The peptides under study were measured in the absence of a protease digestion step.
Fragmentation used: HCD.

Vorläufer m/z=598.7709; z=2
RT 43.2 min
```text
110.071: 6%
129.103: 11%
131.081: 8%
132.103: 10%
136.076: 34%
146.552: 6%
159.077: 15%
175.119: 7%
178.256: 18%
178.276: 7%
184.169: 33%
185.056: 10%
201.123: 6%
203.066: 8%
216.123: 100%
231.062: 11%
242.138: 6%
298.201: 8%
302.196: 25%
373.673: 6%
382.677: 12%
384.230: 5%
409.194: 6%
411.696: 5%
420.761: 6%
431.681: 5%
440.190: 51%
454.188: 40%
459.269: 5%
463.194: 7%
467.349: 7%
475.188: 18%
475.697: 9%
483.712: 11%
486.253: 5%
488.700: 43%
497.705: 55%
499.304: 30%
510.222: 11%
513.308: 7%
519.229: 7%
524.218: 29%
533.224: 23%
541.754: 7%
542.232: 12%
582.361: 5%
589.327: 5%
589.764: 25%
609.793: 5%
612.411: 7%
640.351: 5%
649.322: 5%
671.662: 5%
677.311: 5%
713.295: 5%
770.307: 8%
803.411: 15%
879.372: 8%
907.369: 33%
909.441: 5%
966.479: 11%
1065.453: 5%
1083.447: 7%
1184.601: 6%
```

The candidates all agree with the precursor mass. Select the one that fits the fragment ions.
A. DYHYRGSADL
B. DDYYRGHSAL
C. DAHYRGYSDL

Candidate B. Matched b and y ions: 5 for A, 12 for B and 3 for C.

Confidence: near certain, 99%
Identified fragments: 132.103 (y1), 640.351 (y6), 803.411 (y7), 966.479 (y8), 231.062 (b2), 713.295 (b5), 770.307 (b6), 907.369 (b7), 454.188 (b7++), 497.705 (b8++), 1065.453 (b9), 533.224 (b9++), 488.700 (b8-H2O++), 524.218 (b9-H2O++), 203.066 (a2), 879.372 (a7), 589.764 (prec-H2O++), 110.071 (imm H), 136.076 (imm Y)